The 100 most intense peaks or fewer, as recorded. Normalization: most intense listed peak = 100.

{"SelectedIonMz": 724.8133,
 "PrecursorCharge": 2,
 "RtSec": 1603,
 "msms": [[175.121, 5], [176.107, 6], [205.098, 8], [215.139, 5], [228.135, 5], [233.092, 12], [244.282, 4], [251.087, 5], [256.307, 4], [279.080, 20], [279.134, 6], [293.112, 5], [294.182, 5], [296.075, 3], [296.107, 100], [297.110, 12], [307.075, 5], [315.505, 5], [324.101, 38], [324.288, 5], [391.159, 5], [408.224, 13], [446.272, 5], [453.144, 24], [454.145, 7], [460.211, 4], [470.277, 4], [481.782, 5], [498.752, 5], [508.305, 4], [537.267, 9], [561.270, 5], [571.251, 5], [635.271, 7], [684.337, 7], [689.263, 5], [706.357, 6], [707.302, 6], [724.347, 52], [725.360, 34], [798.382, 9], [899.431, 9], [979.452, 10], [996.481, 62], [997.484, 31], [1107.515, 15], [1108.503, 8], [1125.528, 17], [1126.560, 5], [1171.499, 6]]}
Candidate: C(cam)YEPTNFENFK
Confidence in the match: confident
Mods: carbamidomethylation on C1
Monoisotopic mass: 1447.6078 Da
Precursor mass error: +2.9 ppm
Cleavages seen: 8 of 10
Observed mass: 1447.612 Da
Annotation:
YE internal: 293.112
y2: 294.182
a2: 296.107
a2 M+1: 297.110
b2: 324.101
NFE internal: 391.159
y3: 408.224
b3: 453.144
b3 M+1: 454.145
y4: 537.267
y5: 684.337
y6: 798.382
y7: 899.431
y8-NH3: 979.452
y8: 996.481
y8 M+1: 997.484
y9-H2O: 1107.515
y9-NH3: 1108.503
y9: 1125.528

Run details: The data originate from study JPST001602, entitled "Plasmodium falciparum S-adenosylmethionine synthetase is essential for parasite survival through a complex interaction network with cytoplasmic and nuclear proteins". Conditions of this sample: organism: Plasmodium falciparum; strain: NF54; extract: streptavidin pull-down of biotinylated proteins; method: nanoLC-MS/MS Orbitrap Exploris 480 DDA positive mode. Digestion was done with trypsin. Acquired with HCD fragmentation.